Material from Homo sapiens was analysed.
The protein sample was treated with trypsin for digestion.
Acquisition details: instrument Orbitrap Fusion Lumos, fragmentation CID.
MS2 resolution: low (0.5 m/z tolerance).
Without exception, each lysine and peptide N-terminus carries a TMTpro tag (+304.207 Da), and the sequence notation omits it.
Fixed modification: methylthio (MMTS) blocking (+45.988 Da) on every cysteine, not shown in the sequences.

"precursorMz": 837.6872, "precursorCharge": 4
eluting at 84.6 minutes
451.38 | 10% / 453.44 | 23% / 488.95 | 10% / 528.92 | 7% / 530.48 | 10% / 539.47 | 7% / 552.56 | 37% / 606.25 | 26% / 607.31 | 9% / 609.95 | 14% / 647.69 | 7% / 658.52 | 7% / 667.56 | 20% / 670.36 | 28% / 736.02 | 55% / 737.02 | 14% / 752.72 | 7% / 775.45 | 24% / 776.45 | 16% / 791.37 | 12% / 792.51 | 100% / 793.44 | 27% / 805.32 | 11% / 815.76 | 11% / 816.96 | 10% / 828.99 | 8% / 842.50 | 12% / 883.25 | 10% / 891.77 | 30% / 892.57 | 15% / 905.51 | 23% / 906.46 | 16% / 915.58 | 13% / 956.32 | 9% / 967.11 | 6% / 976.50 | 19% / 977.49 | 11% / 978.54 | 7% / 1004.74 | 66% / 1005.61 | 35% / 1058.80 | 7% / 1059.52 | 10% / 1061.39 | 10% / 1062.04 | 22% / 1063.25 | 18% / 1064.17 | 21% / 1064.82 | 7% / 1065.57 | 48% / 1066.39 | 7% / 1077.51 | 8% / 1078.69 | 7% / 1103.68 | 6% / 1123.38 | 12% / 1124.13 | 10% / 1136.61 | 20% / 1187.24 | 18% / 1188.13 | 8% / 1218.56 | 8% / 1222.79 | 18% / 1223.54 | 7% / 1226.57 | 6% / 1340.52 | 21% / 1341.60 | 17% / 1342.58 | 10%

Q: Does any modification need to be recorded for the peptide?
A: No, none.

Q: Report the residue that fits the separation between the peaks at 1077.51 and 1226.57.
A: It works out to 149.06, which fits cysteine (C) with methylthio (MMTS) blocking (residue mass 149.00).

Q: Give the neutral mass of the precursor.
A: Mass (neutral) 3346.720 Da, computed as (m/z − 1.00728) × 4.

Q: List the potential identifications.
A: DADWLATCNPEVVLHDDGYKK
Estimated confidence: 0.99

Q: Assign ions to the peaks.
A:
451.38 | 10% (y(1)) / 453.44 | 23% (none) / 488.95 | 10% (none) / 528.92 | 7% (none) / 530.48 | 10% (none) / 539.47 | 7% (none) / 552.56 | 37% (y(4) 2+) / 606.25 | 26% (b(3)) / 607.31 | 9% (b(3) M+1) / 609.95 | 14% (y(5) 2+) / 647.69 | 7% (none) / 658.52 | 7% (none) / 667.56 | 20% (y(6) 2+) / 670.36 | 28% (y(12) 3+) / 736.02 | 55% (y(7) 2+) / 737.02 | 14% (none) / 752.72 | 7% (none) / 775.45 | 24% (none) / 776.45 | 16% (none) / 791.37 | 12% (none) / 792.51 | 100% (b(4) or y(8) 2+) / 793.44 | 27% (none) / 805.32 | 11% (none) / 815.76 | 11% (none) / 816.96 | 10% (none) / 828.99 | 8% (none) / 842.50 | 12% (none) / 883.25 | 10% (b(13) 2+ or y(10)-NH3 2+) / 891.77 | 30% (y(10) 2+) / 892.57 | 15% (none) / 905.51 | 23% (b(5)) / 906.46 | 16% (b(5) M+1) / 915.58 | 13% (none) / 956.32 | 9% (y(11) 2+) / 967.11 | 6% (none) / 976.50 | 19% (b(6)) / 977.49 | 11% (b(6) M+1) / 978.54 | 7% (none) / 1004.74 | 66% (y(12) 2+) / 1005.61 | 35% (none) / 1058.80 | 7% (none) / 1059.52 | 10% (b(7)-H2O) / 1061.39 | 10% (none) / 1062.04 | 22% (y(13) 2+) / 1063.25 | 18% (none) / 1064.17 | 21% (none) / 1064.82 | 7% (none) / 1065.57 | 48% (b(16) 2+) / 1066.39 | 7% (none) / 1077.51 | 8% (b(7)) / 1078.69 | 7% (none) / 1103.68 | 6% (y(4)) / 1123.38 | 12% (none) / 1124.13 | 10% (none) / 1136.61 | 20% (none) / 1187.24 | 18% (none) / 1188.13 | 8% (none) / 1218.56 | 8% (none) / 1222.79 | 18% (none) / 1223.54 | 7% (none) / 1226.57 | 6% (b(8)) / 1340.52 | 21% (b(9)) / 1341.60 | 17% (b(9) M+1) / 1342.58 | 10% (none)

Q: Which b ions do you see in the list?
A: b3, b5, b6, b7, b8, b9 and b16.

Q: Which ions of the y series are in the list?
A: y1, y4, y5, y6, y7, y10, y11, y12 and y13.

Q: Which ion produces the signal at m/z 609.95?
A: The peak at m/z 609.95 comes from y(5) 2+, that is, the last 5 residues (DGYKK), charge 2+.

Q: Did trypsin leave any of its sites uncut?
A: Total missed: 1 (after K20).